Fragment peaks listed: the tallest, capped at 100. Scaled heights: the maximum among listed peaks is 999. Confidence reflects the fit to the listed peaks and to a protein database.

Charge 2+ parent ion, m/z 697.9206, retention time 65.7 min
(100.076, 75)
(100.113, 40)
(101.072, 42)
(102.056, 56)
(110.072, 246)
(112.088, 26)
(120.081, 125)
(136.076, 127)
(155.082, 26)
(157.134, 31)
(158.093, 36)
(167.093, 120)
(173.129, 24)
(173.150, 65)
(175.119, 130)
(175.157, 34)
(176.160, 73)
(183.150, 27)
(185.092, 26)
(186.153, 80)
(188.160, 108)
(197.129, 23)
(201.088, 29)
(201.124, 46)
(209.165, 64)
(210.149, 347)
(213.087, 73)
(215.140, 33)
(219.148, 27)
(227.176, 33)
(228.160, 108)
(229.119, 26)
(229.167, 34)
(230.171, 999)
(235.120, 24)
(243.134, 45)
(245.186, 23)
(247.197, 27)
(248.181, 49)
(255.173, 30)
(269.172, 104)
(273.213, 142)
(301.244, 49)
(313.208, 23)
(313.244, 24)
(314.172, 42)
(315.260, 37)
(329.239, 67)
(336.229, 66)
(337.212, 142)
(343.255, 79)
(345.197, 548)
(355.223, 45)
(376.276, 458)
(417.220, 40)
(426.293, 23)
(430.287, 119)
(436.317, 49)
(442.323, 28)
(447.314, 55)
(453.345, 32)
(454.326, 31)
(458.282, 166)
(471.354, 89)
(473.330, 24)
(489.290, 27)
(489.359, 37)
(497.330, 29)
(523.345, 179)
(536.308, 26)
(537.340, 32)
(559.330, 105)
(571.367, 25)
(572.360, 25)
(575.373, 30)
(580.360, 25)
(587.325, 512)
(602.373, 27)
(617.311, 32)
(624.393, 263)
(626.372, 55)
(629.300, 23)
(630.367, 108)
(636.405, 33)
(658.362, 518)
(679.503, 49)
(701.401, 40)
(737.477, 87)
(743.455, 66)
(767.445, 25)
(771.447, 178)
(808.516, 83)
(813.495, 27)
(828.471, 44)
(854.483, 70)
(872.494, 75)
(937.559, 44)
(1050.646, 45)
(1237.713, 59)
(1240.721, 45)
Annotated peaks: {"376.276": "y1", "523.345": "y2", "624.393": "y3", "737.477": "y4", "808.516": "y5", "937.559": "y6", "1050.646": "y7", "345.197": "b1", "458.282": "b2", "587.325": "b3", "658.362": "b4", "771.447": "b5", "872.494": "b6", "854.483": "b6-H2O", "430.287": "a2", "559.330": "a3", "630.367": "a4", "743.455": "a5", "314.172": "int(LEA)", "102.056": "imm(E)", "120.081": "imm(F)", "230.171": "cleaved tag"}
Proposed peptide: (tmt)-DLEAITFK(tmt)
Confidence: firm
Next best: -
Modified residues: a TMT 6/10/11-plex tag on the N-terminus and a TMT 6/10/11-plex tag on K8
Chemical formula: C59[13C]8H109N11[15N]2O18
Theoretical neutral mass: 1393.8223 Da
Mass error: +3.1 ppm
Matched intensity: 53%
Source protein: Calpain-1 catalytic subunit (Capn1, O35350)
Location: 259-266
Organism: Mus musculus
Observed mass: 1393.827 Da
Stretches of unproven order: none

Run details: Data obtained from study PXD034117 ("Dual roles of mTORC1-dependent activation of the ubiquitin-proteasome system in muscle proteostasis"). This sample is of Mus musculus origin. Experimental condition: material: skeletal muscle. The peptides come from proteins digested with trypsin. Mass spectrometer used: Q Exactive HF.